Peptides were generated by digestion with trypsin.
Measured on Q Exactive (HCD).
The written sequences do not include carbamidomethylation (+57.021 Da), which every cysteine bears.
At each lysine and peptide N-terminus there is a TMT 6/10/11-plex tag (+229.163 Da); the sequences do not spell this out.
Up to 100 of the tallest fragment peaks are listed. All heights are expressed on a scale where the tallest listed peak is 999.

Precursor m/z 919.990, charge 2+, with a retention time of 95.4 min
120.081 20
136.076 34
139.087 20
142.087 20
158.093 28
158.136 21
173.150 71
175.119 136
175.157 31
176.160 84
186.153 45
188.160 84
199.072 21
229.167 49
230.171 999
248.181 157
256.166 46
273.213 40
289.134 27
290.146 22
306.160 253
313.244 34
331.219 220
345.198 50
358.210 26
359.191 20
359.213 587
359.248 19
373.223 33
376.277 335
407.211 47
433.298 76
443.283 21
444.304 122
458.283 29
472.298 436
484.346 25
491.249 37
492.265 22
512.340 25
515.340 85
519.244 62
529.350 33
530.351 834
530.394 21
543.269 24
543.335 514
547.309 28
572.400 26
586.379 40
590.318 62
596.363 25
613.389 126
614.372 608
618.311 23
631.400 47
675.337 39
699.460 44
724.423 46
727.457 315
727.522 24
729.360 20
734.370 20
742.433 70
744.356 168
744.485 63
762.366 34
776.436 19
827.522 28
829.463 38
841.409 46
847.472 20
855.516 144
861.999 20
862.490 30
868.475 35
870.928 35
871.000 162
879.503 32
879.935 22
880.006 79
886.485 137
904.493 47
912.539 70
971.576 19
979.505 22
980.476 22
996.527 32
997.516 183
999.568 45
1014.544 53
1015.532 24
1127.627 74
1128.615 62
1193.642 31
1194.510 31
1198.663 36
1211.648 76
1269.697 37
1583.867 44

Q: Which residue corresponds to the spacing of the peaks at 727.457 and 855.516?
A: The spacing comes out at 128.059. That corresponds to glutamine (Q), residue mass 128.059.

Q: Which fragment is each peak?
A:
376.277	y1+ +K
433.298	y2+ +G
530.351	y3+ +P
359.213	b1+ +E
472.298	b2+ +L
543.335	b3+ +A
614.372	b4+ +A
727.457	b5+ +L
855.516	b6+ +Q
912.539	b7+ +G
999.568	b8+ +S
1128.615	b9+ +E
359.248	y1-NH3+
512.340	y3-H2O+
613.389	y4-H3PO4+
742.433	y5-H3PO4+
829.463	y6-H3PO4+
886.485	y7-H3PO4+
1014.544	y8-H3PO4+
1127.627	y9-H3PO4+
1198.663	y10-H3PO4+
1269.697	y11-H3PO4+
675.337	y11-H2O++
596.363	b4-H2O+
1211.648	b10-H3PO4+
331.219	a1+
444.304	a2+
515.340	a3+
586.379	a4+
699.460	a5+
827.522	a6+
971.576	a8+
871.000	parent-H3PO4++
256.166	internal LAA
230.171	whole tag

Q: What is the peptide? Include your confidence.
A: ELAALQGSET(ph)PGK
Conf.: almost certain